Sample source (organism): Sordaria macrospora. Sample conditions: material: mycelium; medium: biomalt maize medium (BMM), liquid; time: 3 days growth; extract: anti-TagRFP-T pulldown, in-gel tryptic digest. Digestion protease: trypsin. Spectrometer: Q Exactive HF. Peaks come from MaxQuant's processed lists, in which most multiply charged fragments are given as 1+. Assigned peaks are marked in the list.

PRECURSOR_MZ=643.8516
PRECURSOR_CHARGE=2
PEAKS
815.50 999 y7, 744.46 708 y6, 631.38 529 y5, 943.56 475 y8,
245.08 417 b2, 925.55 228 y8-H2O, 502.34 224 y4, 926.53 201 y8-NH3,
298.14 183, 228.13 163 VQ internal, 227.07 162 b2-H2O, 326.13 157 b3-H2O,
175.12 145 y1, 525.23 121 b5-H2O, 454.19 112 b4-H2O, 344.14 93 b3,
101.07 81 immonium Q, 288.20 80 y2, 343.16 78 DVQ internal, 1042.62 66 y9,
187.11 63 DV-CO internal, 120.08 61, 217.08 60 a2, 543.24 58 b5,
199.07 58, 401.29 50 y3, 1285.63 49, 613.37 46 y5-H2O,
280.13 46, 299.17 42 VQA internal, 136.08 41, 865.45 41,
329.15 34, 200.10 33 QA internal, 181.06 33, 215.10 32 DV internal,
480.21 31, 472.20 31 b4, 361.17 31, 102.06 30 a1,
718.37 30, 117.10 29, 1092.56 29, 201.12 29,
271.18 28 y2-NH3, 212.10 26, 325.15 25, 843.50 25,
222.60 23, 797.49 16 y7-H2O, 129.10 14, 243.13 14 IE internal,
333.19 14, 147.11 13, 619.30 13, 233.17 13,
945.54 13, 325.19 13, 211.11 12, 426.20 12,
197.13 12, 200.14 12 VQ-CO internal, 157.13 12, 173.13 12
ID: EDVQAIETILR, probability 99%
Calculated mass: 1285.6878 Da; Precursor mass error: +0.7 ppm; Bonds covered: 9 of 10; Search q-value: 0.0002; Source protein: Transport protein USO1 (SMACR_09359, A0A8S8ZFR5); Location: 1291-1301; Protein's organism: Sordaria macrospora; Observed mass: 1285.689 Da; Order taken from the database: E1-D2